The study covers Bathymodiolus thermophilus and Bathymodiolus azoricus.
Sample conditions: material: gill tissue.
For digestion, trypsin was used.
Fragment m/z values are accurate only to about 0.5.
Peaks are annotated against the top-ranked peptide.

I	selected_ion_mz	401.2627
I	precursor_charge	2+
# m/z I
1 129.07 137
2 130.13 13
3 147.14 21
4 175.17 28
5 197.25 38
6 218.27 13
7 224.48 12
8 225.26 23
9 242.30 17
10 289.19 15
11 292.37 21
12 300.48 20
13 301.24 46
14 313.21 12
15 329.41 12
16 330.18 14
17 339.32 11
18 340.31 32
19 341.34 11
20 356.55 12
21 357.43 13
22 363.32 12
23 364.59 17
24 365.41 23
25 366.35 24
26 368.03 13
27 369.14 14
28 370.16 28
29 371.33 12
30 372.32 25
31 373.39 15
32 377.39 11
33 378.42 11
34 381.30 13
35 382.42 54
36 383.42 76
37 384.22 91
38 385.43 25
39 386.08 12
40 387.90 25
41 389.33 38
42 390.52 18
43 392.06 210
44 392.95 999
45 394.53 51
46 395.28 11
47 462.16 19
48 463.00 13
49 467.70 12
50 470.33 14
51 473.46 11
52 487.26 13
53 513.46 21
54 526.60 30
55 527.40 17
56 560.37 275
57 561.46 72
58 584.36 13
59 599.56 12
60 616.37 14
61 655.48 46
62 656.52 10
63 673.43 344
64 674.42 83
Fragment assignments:
147.14  y1
560.37  y6
673.43  y7
513.46  b5
129.07  y1-H2O
384.22  y4-H2O
225.26  b2-NH3
301.24  a3
372.32  a4
392.06  precursor-H2O++
561.46  y6 M+1
674.42  y7 M+1
Putative IDs:
#1 KISAIAAK, 0.95
Modifications: none
Chemical formula: C36H68N10O10
Error: -1.4 ppm
Share of listed intensity explained: 40%
Bonds covered: 4 of 7
Measured neutral mass: 800.511 Da
Stretches of unproven order: S3-I5